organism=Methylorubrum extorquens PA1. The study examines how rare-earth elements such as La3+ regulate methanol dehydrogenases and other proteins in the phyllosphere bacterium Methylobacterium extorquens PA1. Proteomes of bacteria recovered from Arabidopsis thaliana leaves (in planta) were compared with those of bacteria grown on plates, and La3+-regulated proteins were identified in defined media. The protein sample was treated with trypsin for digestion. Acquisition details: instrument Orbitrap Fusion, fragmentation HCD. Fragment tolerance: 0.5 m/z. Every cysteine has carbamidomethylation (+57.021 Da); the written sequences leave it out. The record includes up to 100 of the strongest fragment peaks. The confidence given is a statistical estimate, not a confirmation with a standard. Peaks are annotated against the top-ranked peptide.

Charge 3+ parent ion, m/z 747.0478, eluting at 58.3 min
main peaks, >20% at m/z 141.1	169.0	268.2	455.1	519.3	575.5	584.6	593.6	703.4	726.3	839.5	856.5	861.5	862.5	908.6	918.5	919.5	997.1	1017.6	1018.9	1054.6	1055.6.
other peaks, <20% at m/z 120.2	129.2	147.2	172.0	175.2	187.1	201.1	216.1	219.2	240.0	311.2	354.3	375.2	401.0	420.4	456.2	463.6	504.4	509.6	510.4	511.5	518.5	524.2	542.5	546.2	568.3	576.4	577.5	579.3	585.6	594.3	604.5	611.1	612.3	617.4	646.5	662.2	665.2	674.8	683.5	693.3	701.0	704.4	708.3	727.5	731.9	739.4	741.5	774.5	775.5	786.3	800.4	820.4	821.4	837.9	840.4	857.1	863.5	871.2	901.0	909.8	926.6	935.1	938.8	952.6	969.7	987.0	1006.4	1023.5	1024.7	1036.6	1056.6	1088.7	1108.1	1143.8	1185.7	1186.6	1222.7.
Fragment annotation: 175.2 y1 +R, 375.2 y3 +SI, 504.4 y4 +E, 575.5 y5 +A, 703.4 y6 +Q, 774.5 y7 +A, 861.5 y8 +S, 918.5 y9 +G, 1017.6 y10 +V, 509.6 y10²⁺, 1088.7 y11 +A, 1185.7 y12 +P, 593.6 y12²⁺, 701.0 y14²⁺ +SQ, 354.3 b3 +(pyro)-QIE, 726.3 b6 +RTD, 839.5 b7 +L, 420.4 b7²⁺, 926.6 b8 +S, 1054.6 b9 +Q, 1222.7 b11 +PA, 594.3 b5-NH3, 1036.6 b9-H2O, 727.5 b6 iso1, 840.4 b7 iso1, 919.5 y9 iso1, 1055.6 b9 iso1, 1186.6 y12 iso1
Peptide call: (pyro)-QIERTDLSQPAVGSAQAESIR, 0.99
Error: -1.1 ppm
Cleavages seen: 15 of 20